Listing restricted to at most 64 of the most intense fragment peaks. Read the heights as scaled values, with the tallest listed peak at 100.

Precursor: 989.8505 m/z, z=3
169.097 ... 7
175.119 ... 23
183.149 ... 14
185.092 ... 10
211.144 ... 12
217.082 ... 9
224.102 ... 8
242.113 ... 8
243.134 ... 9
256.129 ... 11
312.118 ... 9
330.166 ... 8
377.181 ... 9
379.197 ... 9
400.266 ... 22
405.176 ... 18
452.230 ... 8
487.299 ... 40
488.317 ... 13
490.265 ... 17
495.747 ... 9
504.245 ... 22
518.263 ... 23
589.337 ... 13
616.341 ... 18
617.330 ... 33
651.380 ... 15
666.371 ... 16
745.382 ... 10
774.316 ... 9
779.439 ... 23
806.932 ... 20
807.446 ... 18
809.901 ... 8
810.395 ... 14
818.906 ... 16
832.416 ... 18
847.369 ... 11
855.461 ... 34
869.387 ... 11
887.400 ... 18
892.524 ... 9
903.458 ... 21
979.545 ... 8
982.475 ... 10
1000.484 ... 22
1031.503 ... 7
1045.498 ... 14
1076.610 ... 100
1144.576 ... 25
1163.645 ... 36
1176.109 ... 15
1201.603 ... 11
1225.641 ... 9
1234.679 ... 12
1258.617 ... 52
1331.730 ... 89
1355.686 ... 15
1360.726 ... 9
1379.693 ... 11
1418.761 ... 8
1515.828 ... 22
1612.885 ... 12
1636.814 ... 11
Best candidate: LPSGYVSFGHVGGPPPSPASPSIQYSILR [99%]
Formula: C137H207N35O39; Monoisotopic mass: 2966.5290 Da; Mass error: +0.2 ppm; Explained intensity: 71%; Bond coverage: 20 of 28; Source protein: Reticulon-1 (RTN1, Q16799); Location: 427-455; Protein's organism: Homo sapiens; Residues whose order the peaks leave open: L1-P2, S3-Y5, S7-H10, S26-L28
Explained peaks:
ion	m/z
y1	175.119
y4	488.317
y5	651.380
y6	779.439
y7	892.524
y8	979.545
y9	1076.610
y10	1163.645
y11	1234.679
y12	1331.730
y12^2	666.371
y13	1418.761
y14	1515.828
y15	1612.885
y15^2	806.932
y16^2	855.461
y23^2	1176.109
y24^2	1225.641
b2	211.144
b5	518.263
b6	617.330
b10	1045.498
b11	1144.576
b12	1201.603
b13	1258.617
b14	1355.686
b17	1636.814
b17^2	818.906
b17-H2O^2	809.901
a2	183.149
a5	490.265
a6	589.337
PA internal	169.097
PS internal	185.092
PSG-H2O internal	224.102
PSG internal	242.113
SPA internal	256.129
PPPS internal	379.197
PSGY internal	405.176
PSGYV internal	504.245

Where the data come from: Species of origin: Homo sapiens. The data were collected using HCD fragmentation.